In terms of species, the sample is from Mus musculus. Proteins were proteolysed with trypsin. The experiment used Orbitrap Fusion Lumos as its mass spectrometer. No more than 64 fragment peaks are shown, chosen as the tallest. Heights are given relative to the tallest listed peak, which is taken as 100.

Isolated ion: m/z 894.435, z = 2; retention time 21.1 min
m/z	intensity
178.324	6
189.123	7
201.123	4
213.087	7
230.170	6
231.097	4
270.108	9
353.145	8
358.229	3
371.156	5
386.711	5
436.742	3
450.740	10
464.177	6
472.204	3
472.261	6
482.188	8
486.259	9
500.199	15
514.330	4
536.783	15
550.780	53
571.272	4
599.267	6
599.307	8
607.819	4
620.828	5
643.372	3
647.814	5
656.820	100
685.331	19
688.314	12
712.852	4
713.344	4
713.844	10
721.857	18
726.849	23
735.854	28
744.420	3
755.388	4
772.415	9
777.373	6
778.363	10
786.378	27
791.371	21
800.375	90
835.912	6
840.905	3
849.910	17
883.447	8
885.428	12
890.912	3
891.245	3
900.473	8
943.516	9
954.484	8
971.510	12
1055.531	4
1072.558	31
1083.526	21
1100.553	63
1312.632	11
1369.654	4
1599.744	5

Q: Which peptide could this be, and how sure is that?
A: (tmt)-QREEQAEPDGTEVA
Match probability: 99%

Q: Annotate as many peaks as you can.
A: 189.123: y2, 213.087: int. PD, 230.170: cleaved tag, 231.097: int. TE, 270.108: int. PDG, 358.229: b1, 371.156: int. PDGT, 500.199: int. PDGTE, 514.330: b2, 550.780: b7++, 599.267: int. PDGTEV, 599.307: b8++, 643.372: b3, 647.814: b9-H2O++, 656.820: b9++, 685.331: b10++, 688.314: y7, 726.849: b11-H2O++, 735.854: b11++, 744.420: a4, 755.388: b4-NH3, 772.415: b4, 791.371: b12-H2O++, 800.375: b12++, 840.905: b13-H2O++, 849.910: b13++, 883.447: b5-NH3, 885.428: precursor-H2O++, 900.473: b5, 943.516: a6, 954.484: b6-NH3, 971.510: b6, 1072.558: a7, 1083.526: b7-NH3, 1100.553: b7, 1312.632: b9, 1369.654: b10, 1599.744: b12